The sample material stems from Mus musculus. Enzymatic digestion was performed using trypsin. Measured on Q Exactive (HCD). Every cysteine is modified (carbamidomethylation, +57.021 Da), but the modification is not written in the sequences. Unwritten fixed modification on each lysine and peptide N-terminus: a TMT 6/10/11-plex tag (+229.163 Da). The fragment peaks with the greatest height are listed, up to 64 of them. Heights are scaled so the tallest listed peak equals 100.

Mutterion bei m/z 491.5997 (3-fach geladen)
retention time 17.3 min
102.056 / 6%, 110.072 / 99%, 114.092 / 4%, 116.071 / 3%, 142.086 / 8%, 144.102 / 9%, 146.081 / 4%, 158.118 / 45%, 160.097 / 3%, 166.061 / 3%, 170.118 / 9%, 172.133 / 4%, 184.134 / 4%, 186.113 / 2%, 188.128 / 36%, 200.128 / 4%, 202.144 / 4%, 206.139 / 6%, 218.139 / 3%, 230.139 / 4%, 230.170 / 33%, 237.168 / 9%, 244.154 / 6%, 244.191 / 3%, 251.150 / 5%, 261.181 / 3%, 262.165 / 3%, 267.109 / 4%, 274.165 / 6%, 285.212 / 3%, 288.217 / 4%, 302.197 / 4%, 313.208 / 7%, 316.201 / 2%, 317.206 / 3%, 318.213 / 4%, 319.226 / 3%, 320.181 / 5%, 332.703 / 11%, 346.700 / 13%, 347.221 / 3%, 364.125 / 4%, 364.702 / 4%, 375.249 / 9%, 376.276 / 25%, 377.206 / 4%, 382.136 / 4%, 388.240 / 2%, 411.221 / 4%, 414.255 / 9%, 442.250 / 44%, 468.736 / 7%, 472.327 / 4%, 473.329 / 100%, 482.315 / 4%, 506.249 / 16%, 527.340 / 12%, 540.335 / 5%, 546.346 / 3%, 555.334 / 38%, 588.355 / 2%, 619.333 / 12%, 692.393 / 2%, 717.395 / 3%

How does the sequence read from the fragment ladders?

Neutral precursor mass: 1471.777 Da, from m/z 491.5997 at charge 3+.

Here is the y series, read from the C-terminus and starting from water plus a proton (19.018):
y1 376.276: +357.258 = K(+229.16)
y2 473.329: +97.053 = P
y3 588.355: +115.026 = D
y4 717.395: +129.040 = E
From the last y ion to the intact peptide (MH+): 755.39 = a gap, left open

b ions read from the N-terminal end; the starting point is a proton (1.007):
b1 377.206: +376.199 = M(+15.99) with the terminal +229.16
b2 506.249: +129.043 = E
b3 619.333: +113.084 = L/I

From b 619.333, y 717.395 and the neutral mass: 137.06 = H

Peptide match M[Oxidation]EIHEDPK; calc. mass 1471.775 Da. The ladders do not distinguish L from I.

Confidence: 99%
Assignments:
- y2, 473.329
- H immonium, 110.072
- b2-CH4SO, 442.250
- b3-CH4SO, 555.334
- tag ion, 230.170
- y1, 376.276
- b2, 506.249
- b3, 619.333
- y2^2, 237.168
- E immonium, 102.056
- int. HED, 382.136
- int. HED-H2O, 364.125
- b1, 377.206
- y4, 717.395
- b4-CH4SO, 692.393
- y3, 588.355